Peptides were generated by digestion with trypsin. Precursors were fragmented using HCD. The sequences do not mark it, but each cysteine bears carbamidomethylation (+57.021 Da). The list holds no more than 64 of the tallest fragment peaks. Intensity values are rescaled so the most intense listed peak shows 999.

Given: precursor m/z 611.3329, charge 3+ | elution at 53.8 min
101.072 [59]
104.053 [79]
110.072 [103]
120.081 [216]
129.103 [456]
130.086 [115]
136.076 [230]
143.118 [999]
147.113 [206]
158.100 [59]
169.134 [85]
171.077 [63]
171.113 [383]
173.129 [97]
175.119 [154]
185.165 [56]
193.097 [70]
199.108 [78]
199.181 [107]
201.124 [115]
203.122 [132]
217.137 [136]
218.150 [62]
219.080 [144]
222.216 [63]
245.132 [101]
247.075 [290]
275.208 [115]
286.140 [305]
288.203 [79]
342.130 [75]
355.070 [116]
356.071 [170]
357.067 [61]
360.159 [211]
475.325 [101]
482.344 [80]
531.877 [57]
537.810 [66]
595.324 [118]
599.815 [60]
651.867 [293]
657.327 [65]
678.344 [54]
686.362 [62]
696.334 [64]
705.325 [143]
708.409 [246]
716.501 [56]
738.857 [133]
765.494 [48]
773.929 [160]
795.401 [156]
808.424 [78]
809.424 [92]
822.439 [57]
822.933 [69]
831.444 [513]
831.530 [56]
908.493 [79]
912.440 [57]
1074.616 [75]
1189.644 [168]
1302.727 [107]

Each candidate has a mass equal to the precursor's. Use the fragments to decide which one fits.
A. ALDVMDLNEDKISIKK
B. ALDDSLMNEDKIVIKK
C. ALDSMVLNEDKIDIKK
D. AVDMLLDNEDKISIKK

Candidate D: AVDMLLDNEDKISIKK. Matched b and y ion counts: 9 for A, 2 for B, 2 for C and 16 for D.

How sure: secure, 99%
Assignments: 104.05 = imm. M, 129.10 = y1-18, 130.09 = y1-17, 143.12 = a2, 147.11 = y1, 171.11 = b2, 173.13 = internal IS-28, 201.12 = internal IS, 217.14 = internal ML-28, 219.08 = internal DM-28, 245.13 = internal ML, 247.08 = internal DM, 275.21 = y2, 286.14 = b3, 360.16 = internal DML, 475.33 = y4, 537.81 = y9^2, 595.32 = y10^2, 651.87 = y11^2, 708.41 = y12^2, 716.50 = y6, 773.93 = y13^2, 822.44 = y14-18^2, 822.93 = y14-17^2, 831.44 = y14^2, 831.53 = y7, 1074.62 = y9, 1189.64 = y10, 1302.73 = y11